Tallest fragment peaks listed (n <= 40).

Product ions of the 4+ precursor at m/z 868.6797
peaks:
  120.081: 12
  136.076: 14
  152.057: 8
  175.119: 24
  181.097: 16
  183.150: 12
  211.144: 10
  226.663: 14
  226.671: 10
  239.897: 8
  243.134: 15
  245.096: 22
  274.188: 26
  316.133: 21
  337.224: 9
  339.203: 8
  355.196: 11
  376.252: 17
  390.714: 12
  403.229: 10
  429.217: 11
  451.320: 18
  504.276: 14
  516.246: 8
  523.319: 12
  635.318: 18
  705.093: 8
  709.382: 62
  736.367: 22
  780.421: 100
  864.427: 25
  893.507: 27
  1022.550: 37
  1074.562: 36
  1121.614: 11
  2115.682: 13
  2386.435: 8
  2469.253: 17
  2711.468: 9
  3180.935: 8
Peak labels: 175.12: y1 +R | 274.19: y2 +V | 403.23: y3 +E | 504.28: y4 +T | 635.32: y5 +M | 736.37: y6 +T | 864.43: y7 +Q | 1074.56: y9 +PI | 376.25: b1 +[+304.2071]-A | 523.32: b2 +F | 709.38: b4 +AD | 780.42: b5 +A | 893.51: b6 +L | 1022.55: b7 +E | 1121.61: b8 +V | 183.15: int. IP-CO | 211.14: int. IP | 243.13: int. LE | 245.10: int. PM[+15.9949] | 316.13: int. PM[+15.9949]A | 339.20: int. PIQ | 429.22: int. IPM[+15.9949]A | 516.25: int. PM[+15.9949]ALS | 120.08: F immonium
Plausible peptides:
1) [+304.2071]-AFADALEVIPM[+15.9949]ALSENSGM[+15.9949]NPIQTMTEVR - 0.99
Modifications: a TMTpro tag on the N-terminus, oxidation on M11 and oxidation on M19
Precursor error: -4.6 ppm
Explained intensity: 76%
Bonds covered: 15 of 28
Protein match: T-complex protein 1 subunit epsilon (CCT5, P48643)
Location: 450-478
Taxon: Homo sapiens
Measured neutral mass: 3470.690 Da
Stretches of unproven order: A3-D4, I9-N20, P21-I22

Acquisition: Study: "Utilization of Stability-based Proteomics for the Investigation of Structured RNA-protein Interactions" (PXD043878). The specimen is from Homo sapiens. Experimental condition: strain: LNCaP; material: nuclear lysate. The digestion used trypsin. Precursors were fragmented using HCD; instrument: Orbitrap Exploris 480.